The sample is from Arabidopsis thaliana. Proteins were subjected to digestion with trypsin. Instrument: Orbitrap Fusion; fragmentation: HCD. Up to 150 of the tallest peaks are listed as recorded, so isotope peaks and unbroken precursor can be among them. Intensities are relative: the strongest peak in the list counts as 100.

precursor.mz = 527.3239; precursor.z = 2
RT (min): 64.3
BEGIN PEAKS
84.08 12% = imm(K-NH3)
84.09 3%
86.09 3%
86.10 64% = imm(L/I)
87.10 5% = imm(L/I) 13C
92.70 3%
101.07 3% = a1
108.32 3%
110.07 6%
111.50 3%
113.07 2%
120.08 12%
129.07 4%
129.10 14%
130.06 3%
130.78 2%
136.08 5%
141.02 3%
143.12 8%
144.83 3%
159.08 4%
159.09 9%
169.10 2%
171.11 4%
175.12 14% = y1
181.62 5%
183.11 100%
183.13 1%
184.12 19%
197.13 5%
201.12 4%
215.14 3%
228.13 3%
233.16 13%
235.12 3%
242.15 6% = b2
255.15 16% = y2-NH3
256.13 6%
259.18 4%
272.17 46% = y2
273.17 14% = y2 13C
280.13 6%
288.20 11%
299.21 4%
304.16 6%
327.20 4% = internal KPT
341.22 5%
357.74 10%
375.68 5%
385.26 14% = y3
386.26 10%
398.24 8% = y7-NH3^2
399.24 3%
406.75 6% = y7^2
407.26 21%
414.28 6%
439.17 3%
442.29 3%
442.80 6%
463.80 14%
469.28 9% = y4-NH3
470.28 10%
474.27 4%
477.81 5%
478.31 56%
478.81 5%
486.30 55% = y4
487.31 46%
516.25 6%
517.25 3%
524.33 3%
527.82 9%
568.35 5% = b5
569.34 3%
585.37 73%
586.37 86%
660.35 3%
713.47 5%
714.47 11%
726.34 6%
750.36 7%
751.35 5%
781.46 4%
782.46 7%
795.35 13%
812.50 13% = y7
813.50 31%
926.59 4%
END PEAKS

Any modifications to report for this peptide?
Negative.

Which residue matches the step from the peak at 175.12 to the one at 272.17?
That is a gap of 97.05, so it matches proline (P) (residue mass 97.05).

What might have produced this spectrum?
QLKPTTIPR - 0.98

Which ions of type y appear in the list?
y1, y2, y3, y4 and y7.

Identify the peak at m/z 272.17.
m/z 272.17, ion y2, the last 2 residues (PR), charge 1+.